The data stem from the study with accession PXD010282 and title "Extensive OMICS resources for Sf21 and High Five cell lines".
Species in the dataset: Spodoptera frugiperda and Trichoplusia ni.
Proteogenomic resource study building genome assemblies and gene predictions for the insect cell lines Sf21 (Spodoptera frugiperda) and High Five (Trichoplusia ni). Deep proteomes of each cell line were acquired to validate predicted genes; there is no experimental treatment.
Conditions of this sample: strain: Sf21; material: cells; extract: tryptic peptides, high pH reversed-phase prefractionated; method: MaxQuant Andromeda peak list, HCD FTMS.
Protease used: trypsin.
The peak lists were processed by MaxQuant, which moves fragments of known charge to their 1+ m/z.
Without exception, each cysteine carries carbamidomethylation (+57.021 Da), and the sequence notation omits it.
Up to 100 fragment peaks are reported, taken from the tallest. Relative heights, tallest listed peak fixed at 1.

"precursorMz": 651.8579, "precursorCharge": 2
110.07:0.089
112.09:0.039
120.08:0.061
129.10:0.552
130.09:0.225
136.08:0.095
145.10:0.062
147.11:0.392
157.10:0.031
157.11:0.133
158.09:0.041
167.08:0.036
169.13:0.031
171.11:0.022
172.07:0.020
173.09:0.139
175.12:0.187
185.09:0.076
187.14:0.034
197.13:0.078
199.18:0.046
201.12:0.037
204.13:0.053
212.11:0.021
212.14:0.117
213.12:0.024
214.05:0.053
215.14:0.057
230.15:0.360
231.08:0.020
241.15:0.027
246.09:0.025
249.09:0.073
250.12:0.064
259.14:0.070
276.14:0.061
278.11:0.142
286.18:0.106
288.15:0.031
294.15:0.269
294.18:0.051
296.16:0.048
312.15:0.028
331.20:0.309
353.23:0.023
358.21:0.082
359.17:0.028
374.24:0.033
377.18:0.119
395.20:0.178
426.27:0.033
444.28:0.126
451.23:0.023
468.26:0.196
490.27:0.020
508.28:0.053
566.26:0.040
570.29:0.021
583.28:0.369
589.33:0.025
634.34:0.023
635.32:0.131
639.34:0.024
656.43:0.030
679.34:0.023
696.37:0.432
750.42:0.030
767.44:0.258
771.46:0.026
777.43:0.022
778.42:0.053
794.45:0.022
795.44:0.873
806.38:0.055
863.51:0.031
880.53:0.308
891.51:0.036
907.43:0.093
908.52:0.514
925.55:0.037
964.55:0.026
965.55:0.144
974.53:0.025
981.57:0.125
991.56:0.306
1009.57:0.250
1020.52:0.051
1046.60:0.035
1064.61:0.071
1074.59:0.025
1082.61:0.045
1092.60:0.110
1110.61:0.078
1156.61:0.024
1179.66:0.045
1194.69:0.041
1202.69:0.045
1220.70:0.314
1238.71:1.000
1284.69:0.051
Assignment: RPVDDLVLTM(+15.99)K
Conf.: very high
Lower-ranked matches: none
Modified residues: oxidation on M10
Molecular formula: C56H99N15O18S
Calculated mass: 1301.7013 Da
Error: -0.1 ppm
Backbone bonds with an ion: 8 of 10
Annotated peaks: {"112.09": "immonium R-NH3", "129.10": "y(1)-H2O", "130.09": "y(1)-NH3", "147.11": "y(1)", "230.15": "y(2)-CH4SO", "276.14": "y(2)-H2O", "294.15": "y(2)", "331.20": "y(3)-CH4SO", "353.23": "b(3)", "377.18": "y(3)-H2O", "395.20": "y(3)", "444.28": "y(4)-CH4SO", "451.23": "b(4)-NH3", "468.26": "b(4)", "490.27": "y(4)-H2O", "508.28": "y(4)", "566.26": "b(5)-NH3", "570.29": "b(10)-NH3++", "583.28": "b(5)", "589.33": "y(5)-H2O", "639.34": "PVDDLV internal", "656.43": "y(6)-CH4SO", "679.34": "b(6)-NH3", "696.37": "b(6)", "767.44": "a(7)", "771.46": "y(7)-CH4SO", "777.43": "b(7)-H2O", "778.42": "b(7)-NH3", "795.44": "b(7)", "880.53": "a(8)", "908.52": "b(8)", "981.57": "a(9)", "991.56": "b(9)-H2O", "1009.57": "b(9)", "1082.61": "y(10)-CH4SO", "1092.60": "b(10)-CH4SO", "1156.61": "b(10)"}